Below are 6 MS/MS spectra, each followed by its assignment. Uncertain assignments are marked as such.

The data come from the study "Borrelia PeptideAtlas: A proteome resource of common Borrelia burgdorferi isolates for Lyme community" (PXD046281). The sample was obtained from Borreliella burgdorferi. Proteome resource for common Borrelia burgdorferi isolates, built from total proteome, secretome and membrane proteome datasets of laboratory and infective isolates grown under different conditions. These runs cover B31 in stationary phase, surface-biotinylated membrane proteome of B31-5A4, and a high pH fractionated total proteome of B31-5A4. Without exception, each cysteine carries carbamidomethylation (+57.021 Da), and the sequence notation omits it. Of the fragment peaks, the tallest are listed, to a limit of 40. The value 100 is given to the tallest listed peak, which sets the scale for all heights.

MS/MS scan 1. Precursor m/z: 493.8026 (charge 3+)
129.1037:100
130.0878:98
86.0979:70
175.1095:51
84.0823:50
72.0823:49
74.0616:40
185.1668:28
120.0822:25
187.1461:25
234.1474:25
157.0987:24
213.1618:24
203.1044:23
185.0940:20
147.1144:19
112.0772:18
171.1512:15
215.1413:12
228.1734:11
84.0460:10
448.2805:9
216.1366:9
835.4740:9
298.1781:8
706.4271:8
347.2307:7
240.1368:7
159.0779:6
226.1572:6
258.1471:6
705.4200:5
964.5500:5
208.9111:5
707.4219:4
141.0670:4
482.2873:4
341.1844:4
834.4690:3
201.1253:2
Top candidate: no reliable match
Measured neutral mass: 1478.386 Da

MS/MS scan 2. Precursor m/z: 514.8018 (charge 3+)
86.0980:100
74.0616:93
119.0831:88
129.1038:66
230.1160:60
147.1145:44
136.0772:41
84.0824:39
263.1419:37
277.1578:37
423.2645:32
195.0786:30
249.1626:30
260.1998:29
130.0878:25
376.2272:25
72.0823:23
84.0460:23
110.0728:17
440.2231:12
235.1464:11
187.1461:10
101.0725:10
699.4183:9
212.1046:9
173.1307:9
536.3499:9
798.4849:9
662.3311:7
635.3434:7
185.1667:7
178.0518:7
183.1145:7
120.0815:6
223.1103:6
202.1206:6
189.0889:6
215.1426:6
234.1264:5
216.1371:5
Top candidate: not identified
Measured neutral mass: 1541.384 Da

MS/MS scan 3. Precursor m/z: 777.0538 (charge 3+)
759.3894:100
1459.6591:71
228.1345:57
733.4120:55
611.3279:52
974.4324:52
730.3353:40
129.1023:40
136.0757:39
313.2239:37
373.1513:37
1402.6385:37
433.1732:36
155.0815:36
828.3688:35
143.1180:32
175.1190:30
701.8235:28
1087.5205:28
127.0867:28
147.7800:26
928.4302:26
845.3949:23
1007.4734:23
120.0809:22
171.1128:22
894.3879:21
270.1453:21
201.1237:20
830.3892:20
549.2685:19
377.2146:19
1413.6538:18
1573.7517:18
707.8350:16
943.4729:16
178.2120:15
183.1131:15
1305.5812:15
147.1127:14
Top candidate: none found
Measured neutral mass: 2328.140 Da

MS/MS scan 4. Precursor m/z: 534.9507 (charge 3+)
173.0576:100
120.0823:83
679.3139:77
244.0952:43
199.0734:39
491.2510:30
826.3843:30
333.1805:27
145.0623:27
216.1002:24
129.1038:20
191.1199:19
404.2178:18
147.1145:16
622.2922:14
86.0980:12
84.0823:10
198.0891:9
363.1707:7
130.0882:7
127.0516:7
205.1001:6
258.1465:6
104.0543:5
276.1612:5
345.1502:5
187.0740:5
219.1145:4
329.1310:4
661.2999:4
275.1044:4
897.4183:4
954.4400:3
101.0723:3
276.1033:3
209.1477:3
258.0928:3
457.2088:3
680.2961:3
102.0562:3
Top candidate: no confident match
Measured neutral mass: 1601.830 Da

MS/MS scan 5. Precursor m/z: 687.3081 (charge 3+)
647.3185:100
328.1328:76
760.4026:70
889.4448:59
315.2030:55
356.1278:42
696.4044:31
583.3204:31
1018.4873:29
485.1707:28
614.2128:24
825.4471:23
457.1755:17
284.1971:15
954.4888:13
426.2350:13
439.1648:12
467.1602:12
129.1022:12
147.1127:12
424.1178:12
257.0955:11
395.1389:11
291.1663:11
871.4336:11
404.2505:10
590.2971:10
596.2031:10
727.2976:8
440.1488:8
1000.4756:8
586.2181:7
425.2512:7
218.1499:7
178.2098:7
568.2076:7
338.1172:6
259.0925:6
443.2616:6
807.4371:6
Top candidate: unknown
Measured neutral mass: 2058.902 Da

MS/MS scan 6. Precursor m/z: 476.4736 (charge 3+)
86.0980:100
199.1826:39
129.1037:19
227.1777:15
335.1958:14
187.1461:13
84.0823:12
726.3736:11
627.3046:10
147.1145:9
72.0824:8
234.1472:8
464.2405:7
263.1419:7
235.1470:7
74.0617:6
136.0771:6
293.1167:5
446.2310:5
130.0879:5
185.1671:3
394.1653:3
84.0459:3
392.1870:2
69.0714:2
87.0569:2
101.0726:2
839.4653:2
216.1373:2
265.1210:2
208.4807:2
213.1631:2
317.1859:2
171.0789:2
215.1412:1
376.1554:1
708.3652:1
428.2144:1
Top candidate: no confident match
Measured neutral mass: 1426.399 Da